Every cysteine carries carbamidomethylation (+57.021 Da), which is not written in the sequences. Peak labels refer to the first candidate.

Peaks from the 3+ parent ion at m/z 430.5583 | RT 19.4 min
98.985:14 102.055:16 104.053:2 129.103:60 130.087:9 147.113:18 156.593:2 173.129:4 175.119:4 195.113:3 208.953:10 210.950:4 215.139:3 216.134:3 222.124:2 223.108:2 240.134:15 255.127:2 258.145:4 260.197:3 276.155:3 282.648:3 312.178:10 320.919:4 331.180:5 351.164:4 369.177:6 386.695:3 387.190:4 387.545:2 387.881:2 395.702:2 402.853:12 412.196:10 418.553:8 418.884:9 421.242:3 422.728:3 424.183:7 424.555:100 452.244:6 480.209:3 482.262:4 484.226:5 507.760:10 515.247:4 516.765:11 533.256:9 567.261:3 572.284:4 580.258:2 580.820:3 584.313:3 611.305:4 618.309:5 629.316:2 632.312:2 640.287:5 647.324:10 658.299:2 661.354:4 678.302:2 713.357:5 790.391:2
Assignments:
y1: 147.113
y2: 276.155
y4: 533.256
y5: 661.354
y5²⁺: 331.180
y6: 790.391
y6²⁺: 395.702
y7²⁺: 452.244
y8²⁺: 516.765
y9³⁺: 387.545
b2: 258.145
b3: 387.190
b5: 629.316
b8²⁺: 507.760
b9²⁺: 572.284
y1-H2O: 129.103
y1-NH3: 130.087
y4-H2O: 515.247
y6-H2O²⁺: 386.695
b2-H2O: 240.134
b3-H2O: 369.177
b4-H2O: 482.262
b5-H2O: 611.305
a1: 102.055
precursor-H2O³⁺: 424.555
y9³⁺ iso1: 387.881
Best hit: EKELEKEQEK, 99%
Mods: none
Theoretical neutral mass: 1288.6511 Da
Error: +1.6 ppm
Explained intensity: 63%
Backbone bonds with an ion: 8 of 9
Order taken from the database: E7-Q8

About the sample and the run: The sample material stems from Homo sapiens. Sample conditions: material: glioblastoma cell line cells. MS2 fragmentation method: HCD.